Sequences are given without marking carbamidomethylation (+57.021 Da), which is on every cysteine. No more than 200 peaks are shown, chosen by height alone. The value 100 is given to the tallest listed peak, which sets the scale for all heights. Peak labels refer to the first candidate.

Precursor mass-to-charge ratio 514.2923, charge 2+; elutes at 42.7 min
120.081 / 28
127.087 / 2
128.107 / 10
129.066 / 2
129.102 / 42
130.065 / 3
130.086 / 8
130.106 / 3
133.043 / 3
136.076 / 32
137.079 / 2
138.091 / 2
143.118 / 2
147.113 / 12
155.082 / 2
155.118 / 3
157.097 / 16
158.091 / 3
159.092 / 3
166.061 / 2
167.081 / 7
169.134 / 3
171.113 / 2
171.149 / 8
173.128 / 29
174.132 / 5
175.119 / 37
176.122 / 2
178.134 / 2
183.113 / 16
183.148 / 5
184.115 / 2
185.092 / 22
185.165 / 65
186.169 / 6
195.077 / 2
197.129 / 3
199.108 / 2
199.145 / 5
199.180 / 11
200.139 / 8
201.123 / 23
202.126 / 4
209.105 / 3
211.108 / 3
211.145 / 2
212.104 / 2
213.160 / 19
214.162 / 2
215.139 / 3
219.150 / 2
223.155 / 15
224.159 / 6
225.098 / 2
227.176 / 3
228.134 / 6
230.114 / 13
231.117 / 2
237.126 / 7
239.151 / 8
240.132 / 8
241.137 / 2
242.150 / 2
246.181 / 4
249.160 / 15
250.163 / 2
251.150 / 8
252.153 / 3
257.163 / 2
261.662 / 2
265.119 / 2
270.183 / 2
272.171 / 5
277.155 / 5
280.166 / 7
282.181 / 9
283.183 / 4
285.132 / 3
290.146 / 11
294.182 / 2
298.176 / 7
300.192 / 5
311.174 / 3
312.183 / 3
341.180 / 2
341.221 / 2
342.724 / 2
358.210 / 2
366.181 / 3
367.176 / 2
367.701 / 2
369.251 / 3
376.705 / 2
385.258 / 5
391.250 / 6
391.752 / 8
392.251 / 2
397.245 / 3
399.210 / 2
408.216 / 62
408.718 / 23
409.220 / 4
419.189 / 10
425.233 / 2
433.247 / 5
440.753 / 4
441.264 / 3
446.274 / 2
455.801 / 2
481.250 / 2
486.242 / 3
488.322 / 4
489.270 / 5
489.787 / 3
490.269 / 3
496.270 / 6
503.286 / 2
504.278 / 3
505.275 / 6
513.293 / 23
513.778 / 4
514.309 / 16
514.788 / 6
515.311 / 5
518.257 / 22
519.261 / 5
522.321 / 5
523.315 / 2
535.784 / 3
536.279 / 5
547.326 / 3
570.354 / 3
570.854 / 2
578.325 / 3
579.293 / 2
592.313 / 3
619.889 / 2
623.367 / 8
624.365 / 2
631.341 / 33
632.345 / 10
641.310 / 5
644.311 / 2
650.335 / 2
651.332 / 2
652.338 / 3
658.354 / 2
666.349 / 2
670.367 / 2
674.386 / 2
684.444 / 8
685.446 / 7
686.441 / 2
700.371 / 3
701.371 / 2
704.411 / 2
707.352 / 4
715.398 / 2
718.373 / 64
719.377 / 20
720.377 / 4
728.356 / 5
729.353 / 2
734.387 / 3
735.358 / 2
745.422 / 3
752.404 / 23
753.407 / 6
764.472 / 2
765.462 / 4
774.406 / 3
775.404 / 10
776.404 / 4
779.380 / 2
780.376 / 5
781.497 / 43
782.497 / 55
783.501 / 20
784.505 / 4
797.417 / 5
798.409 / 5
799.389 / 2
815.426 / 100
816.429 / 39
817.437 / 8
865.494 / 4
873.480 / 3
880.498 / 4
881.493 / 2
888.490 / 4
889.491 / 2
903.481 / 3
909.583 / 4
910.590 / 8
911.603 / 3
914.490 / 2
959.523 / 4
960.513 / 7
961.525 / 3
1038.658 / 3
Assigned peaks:
175.119 → y1
290.146 → y2
419.189 → y3
518.257 → y4
631.341 → y5
718.373 → y6
815.426 → y7
408.216 → y7++
914.490 → y8
213.160 → b2
397.245 → b4
158.091 → y1-NH3
797.417 → y7-H2O
399.210 → y7-H2O++
185.165 → a2
369.251 → a4
280.166 → PSL-H2O internal
282.181 → SLV-H2O internal
298.176 → PSL internal
300.192 → SLV internal
641.310 → PSLVED internal
176.122 → y1 iso1
186.169 → a2 iso1
214.162 → b2 iso1
283.183 → SLV-H2O internal iso1
408.718 → y7++ iso1
409.220 → y7++ iso2
519.261 → y4 iso1
632.345 → y5 iso1
719.377 → y6 iso1
720.377 → y6 iso2
816.429 → y7 iso1
817.437 → y7 iso2
Proposed sequence: IVPSLVEDR
Match probability: 99%
Modifications: none
Calculated monoisotopic mass: 1026.5710 Da
Protein: Apolipoprotein Ba (apoba, A0A8C4DSJ0)
Residues: 939-947
Order taken from the database: none

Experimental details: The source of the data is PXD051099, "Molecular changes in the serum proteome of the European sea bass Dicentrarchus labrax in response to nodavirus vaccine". Species: Dicentrarchus labrax. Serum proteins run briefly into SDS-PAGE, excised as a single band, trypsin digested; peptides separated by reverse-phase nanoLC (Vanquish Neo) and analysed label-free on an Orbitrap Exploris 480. Recorded for this sample: material: blood serum. The protein sample was treated with trypsin for digestion. Mass spectrometer: Orbitrap Exploris 480.